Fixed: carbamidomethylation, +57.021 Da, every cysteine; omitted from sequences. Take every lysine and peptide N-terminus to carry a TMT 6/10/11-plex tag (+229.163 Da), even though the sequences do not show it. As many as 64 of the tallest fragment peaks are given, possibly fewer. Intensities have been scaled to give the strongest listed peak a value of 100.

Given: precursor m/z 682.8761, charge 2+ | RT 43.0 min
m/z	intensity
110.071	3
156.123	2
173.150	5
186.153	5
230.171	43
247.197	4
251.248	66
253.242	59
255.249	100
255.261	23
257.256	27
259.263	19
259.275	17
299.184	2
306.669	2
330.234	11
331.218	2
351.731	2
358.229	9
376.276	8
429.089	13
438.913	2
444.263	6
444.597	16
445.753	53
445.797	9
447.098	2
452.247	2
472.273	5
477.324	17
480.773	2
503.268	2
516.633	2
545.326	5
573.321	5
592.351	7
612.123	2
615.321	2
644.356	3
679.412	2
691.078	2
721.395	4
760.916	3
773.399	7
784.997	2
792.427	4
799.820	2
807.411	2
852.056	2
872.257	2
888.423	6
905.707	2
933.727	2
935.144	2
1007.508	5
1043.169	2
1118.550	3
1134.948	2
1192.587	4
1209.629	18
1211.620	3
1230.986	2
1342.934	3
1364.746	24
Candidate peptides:
- QNTAEDTK (0.90)
Modifications: only the fixed ones | Elemental formula: C51[13C]8H99N13[15N]2O21 | Precursor mass error: +2.0 ppm | Share of listed intensity explained: 23% | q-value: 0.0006 | Precursor neutral mass: 1363.738 Da | Residues whose order the peaks leave open: none
Assigned peaks: 376.276 (y1), 477.324 (y2), 592.351 (y3), 721.395 (y4), 792.427 (y5), 358.229 (b1), 472.273 (b2), 573.321 (b3), 644.356 (b4), 773.399 (b5), 888.423 (b6), 330.234 (a1), 545.326 (a3), 1364.746 (precursor), 230.171 (tag ion)

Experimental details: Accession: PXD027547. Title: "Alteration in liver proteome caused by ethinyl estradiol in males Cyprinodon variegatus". The sample analysed here came from Cyprinodon variegatus. The sample: run type: fraction series; material: liver; sex: male; TMT mix: 5 ethinyl estradiol 100 ng/L pools and 5 solvent control (DMSO) pools; time: 7 days exposure. Digestion: trypsin. Spectra were acquired on LTQ Orbitrap Elite.